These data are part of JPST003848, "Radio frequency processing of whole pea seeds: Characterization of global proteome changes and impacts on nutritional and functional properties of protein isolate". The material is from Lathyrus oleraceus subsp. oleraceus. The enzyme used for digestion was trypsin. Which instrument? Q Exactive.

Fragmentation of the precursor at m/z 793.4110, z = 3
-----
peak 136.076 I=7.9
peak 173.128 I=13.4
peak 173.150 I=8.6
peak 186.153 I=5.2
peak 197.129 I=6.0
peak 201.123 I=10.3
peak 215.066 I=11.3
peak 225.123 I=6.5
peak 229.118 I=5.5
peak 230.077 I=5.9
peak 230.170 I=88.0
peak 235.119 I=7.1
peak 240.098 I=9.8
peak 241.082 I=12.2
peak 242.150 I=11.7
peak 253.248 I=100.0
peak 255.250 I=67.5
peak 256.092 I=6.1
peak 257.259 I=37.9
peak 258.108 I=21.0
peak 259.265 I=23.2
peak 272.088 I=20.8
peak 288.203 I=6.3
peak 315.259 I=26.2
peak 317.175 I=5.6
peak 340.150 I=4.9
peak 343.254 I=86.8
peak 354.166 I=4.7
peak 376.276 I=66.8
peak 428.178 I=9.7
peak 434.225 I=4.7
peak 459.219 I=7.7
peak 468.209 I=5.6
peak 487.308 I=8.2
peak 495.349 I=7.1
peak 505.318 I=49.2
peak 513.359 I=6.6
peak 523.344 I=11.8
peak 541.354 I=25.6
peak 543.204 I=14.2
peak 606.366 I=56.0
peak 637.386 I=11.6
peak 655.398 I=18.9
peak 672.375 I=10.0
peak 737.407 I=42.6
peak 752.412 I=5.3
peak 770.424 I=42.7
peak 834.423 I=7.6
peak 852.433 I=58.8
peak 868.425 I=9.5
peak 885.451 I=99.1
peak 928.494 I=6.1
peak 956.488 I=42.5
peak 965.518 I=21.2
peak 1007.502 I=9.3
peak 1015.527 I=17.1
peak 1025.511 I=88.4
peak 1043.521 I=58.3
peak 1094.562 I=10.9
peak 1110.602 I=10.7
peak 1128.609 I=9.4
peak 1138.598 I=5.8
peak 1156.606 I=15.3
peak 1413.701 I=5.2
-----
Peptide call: (tmt)-LPTNDDASLQEIDMTEK(tmt) [near certain]
Elemental formula: C95[13C]8H170N22[15N]2O37S
Calculated mass: 2377.2089 Da
Error: +1.0 ppm
Matched intensity: 74%
Bond coverage: 15 of 16
From protein: Cytochrome P450 71A1 (KIW84_053466, A0A9D4WSV0)
Measured neutral mass: 2377.211 Da
Residues the ladder does not order: P2-T3
Interpreted peaks: 173.128 SL-CO internal | 201.123 SL internal | 229.118 ID internal | 230.077 ND internal | 230.170 tag ion | 240.098 QE-H2O internal | 242.150 LQ internal | 258.108 QE internal | 315.259 a1 | 343.254 b1 | 376.276 y1 | 428.178 PTND internal | 487.308 y2-H2O | 505.318 y2 | 513.359 a3 | 523.344 b3-H2O | 541.354 b3 | 543.204 PTNDD internal | 606.366 y3 | 637.386 b4-H2O | 655.398 b4 | 737.407 y4 | 752.412 b5-H2O | 770.424 b5 | 834.423 y5-H2O | 852.433 y5 | 868.425 b6-NH3 | 885.451 b6 | 928.494 a7 | 956.488 b7 | 965.518 y6 | 1015.527 a8 | 1025.511 b8-H2O | 1043.521 b8 | 1094.562 y7 | 1128.609 a9 | 1138.598 b9-H2O | 1156.606 b9 | 1413.701 b11